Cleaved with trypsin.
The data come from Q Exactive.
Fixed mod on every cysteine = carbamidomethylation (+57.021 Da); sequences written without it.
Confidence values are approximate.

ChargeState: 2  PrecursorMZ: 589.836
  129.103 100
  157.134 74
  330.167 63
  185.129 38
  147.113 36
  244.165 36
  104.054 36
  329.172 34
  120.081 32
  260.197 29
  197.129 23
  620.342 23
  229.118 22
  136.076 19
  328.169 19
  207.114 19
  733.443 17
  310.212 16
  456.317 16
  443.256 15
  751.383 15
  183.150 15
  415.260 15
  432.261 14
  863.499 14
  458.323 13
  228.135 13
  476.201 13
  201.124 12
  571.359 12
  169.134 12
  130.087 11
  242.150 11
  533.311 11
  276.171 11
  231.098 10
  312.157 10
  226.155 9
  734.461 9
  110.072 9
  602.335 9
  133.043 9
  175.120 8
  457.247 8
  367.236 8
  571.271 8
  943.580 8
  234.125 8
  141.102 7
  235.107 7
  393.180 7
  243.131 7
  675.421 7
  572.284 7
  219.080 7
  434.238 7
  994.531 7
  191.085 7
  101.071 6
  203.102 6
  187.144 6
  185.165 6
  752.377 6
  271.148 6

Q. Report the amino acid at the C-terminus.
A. Lysine, symbol K.

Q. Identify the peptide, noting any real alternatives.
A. ALMSTGFKVPK
P(correct): 0.99

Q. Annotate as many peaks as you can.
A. 129.103 y(1)-H2O | 157.134 a(2) | 185.129 b(2) | 147.113 y(1) | 244.165 y(2) | 104.054 immonium M | 120.081 immonium F | 432.261 int GFKV | 863.499 y(8) | 130.087 y(1)-NH3 | 226.155 y(2)-H2O | 393.180 int STGF | 675.421 y(6) | 434.238 int TGFK | 994.531 y(9)

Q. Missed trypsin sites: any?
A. The chain stayed uncut after K8, which makes 1.

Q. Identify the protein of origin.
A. Multifunctional protein pyr-3 (pyr-3, Q7S8A6), residues 1353 to 1363.

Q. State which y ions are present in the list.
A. y1, y2, y6, y8 and y9.